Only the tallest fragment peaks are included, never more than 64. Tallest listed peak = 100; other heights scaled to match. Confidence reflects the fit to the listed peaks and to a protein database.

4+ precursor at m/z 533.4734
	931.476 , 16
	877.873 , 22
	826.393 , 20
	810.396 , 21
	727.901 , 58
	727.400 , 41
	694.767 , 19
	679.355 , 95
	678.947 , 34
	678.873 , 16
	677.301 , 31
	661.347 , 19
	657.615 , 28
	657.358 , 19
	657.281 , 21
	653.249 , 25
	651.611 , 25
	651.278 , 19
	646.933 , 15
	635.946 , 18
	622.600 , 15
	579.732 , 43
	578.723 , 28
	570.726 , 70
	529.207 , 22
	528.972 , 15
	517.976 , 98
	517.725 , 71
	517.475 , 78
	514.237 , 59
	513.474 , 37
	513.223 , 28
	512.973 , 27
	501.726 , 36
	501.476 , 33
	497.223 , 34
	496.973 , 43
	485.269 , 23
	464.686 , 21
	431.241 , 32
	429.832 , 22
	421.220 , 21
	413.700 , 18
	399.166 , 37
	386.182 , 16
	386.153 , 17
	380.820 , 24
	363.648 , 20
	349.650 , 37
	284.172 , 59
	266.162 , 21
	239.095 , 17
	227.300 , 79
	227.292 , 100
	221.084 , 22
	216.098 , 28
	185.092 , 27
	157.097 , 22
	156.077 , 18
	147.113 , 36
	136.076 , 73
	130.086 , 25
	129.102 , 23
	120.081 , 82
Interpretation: PSQM(ox)EHAMETM(diox)MFTFHK 80%; or PSQM(ox)EHAMETMM(diox)FTFHK 5%
Too few site-determining ions to place the modification firmly.
From protein: Protein S100-A10 (S100A10, P60903); Neutral mass: 2129.864 Da
Ions assigned (best match): {"p-CH4SO^4+ 2nd isotope": 517.98, "y5": 679.36, "imm. F": 120.08, "p-CH4SO^4+": 517.48, "p-CH4SO^4+ isotope": 517.73, "b10-H2O^2+": 570.73, "y2": 284.17, "b10^2+": 579.73, "b7^2+": 399.17, "y1": 147.11, "y3": 431.24, "b2": 185.09, "y1-NH3": 130.09, "y1-H2O": 129.10, "a2": 157.10, "b9^2+": 529.21, "y6": 810.40, "y2-H2O": 266.16, "b8^2+": 464.69, "b6^2+": 363.65, "y5-H2O": 661.35, "TFH internal": 386.18, "p-H2O^4+": 528.97}

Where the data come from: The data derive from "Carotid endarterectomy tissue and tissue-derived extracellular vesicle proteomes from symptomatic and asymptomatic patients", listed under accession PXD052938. The sample analysed here came from Homo sapiens. Cleavage enzyme: trypsin. Data were collected with HCD fragmentation on Orbitrap Exploris 480.